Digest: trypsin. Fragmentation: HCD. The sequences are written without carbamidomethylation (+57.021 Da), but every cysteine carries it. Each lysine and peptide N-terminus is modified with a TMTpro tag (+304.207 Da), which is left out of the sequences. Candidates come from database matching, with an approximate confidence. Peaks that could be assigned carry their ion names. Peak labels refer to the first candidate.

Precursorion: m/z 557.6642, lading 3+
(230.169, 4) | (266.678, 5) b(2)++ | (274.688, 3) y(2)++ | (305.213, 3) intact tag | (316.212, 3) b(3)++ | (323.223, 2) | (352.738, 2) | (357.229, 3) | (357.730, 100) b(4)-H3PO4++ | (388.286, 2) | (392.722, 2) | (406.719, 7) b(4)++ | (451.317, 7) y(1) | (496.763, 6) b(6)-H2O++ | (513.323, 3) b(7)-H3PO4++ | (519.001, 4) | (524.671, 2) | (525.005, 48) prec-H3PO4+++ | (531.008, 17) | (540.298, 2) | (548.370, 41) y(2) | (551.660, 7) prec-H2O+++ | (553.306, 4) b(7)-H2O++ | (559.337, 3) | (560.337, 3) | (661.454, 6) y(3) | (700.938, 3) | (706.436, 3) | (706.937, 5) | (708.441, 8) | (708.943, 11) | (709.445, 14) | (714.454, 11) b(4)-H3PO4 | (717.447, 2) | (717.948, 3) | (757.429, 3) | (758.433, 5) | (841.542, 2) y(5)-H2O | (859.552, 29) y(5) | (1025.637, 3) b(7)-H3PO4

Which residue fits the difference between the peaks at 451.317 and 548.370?
Spacing 97.053 -> proline (P), residue mass 97.053.

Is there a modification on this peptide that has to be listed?
Yes, namely phosphorylation on T4.

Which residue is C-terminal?
It is lysine (K).

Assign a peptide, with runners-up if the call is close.
ARVT[Phospho]PTLPK [confident, 99%]